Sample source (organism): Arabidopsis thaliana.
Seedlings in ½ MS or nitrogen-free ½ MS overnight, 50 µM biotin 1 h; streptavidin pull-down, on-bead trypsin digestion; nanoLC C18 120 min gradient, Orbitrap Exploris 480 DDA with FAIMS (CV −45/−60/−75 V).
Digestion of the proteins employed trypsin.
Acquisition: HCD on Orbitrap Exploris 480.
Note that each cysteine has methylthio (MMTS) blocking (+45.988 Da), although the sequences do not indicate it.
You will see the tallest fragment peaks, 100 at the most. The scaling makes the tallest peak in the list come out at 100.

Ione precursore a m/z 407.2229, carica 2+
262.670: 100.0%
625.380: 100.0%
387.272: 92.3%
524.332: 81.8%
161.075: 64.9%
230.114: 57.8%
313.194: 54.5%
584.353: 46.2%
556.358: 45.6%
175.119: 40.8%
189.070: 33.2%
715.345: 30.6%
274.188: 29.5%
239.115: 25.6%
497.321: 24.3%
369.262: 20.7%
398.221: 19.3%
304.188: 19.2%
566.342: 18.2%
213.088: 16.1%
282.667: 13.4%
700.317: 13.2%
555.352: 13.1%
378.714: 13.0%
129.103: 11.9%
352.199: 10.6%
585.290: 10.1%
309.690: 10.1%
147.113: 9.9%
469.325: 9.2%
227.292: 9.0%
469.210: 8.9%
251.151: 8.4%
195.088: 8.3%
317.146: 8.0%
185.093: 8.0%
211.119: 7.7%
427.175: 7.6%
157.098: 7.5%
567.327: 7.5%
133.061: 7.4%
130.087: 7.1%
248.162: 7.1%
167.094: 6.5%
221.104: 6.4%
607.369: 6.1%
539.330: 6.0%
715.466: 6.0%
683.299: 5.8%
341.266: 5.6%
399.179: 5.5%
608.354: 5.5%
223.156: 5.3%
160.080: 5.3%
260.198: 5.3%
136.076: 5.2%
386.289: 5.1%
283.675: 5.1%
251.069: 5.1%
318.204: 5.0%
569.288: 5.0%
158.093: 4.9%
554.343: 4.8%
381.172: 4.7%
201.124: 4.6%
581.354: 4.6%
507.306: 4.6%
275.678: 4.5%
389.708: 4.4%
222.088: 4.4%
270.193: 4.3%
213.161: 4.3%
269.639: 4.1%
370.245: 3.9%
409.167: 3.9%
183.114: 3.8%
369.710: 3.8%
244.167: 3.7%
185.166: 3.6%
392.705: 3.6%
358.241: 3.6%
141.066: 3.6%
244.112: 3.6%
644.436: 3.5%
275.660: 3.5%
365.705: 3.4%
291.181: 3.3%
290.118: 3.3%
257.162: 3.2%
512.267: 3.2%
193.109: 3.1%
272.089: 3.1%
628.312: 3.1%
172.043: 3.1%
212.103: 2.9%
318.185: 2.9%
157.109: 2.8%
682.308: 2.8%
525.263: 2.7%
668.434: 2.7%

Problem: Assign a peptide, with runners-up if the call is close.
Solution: GMTHIVR (firm)

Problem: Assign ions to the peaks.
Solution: 175.12 y1; 274.19 y2; 387.27 y3; 524.33 y4; 262.67 y4²⁺; 625.38 y5; 313.19 y5²⁺; 378.71 y6²⁺; 189.07 b2; 290.12 b3; 427.18 b4; 157.11 y1-H2O; 158.09 y1-NH3; 257.16 y2-NH3; 369.26 y3-H2O; 370.25 y3-NH3; 507.31 y4-NH3; 607.37 y5-H2O; 608.35 y5-NH3; 304.19 y5-H2O²⁺; 369.71 y6-H2O²⁺; 409.17 b4-H2O; 161.08 a2; 399.18 a4; 398.22 prec-H2O²⁺; 185.17 internal IV-CO; 211.12 internal TH-CO; 213.16 internal IV; 221.10 internal TH-H2O; 223.16 internal HI-CO; 239.12 internal TH; 251.15 internal HI; 352.20 internal THI

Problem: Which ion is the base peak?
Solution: The ion y4²⁺ gives the peak at m/z 262.670; it corresponds to the last 4 residues (HIVR), charge 2+.

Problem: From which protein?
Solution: Large ribosomal subunit protein uL3y (ARP2, P22738), residues 52 to 58 (not unique: other genes encoding it, 10).